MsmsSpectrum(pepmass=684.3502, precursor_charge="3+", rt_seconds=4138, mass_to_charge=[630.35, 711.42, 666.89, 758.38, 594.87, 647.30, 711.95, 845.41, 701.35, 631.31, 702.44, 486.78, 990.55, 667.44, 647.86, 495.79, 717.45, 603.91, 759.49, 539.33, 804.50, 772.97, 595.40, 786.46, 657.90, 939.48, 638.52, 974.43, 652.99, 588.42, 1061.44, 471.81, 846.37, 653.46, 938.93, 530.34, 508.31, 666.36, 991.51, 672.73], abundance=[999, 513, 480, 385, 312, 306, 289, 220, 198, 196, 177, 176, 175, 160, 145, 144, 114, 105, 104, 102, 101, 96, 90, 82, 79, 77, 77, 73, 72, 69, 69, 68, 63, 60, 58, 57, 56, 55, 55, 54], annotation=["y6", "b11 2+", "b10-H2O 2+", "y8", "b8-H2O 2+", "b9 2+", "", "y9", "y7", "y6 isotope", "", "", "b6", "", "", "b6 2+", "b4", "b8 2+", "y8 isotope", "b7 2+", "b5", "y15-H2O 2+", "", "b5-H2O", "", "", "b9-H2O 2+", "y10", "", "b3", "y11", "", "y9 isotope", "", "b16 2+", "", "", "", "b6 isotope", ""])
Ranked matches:
1) (+304.21)-ALVESWSESGAPESAAR (confidence 99%)
Modified residues: a TMTpro tag on the N-terminus
Error: -0.2 ppm
Matched intensity: 76%
Bond coverage: 10 of 16
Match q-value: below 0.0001
From protein: Phosphomannomutase (KY5_3193c, A0A291Q924)
Taxon: Streptomyces formicae
Measured neutral mass: 2050.029 Da
Residues whose order the peaks leave open: A1-V3, P12-A16

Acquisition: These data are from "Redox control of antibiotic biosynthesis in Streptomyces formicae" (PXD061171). Material from Streptomyces formicae was analysed. Conditions of this sample: material: whole-cell biomass; medium: SFM agar; time: 5 days growth. The peptides come from proteins digested with trypsin. Note that the data were acquired on Orbitrap Eclipse with CID fragmentation. Fragment tolerance: 0.5 m/z.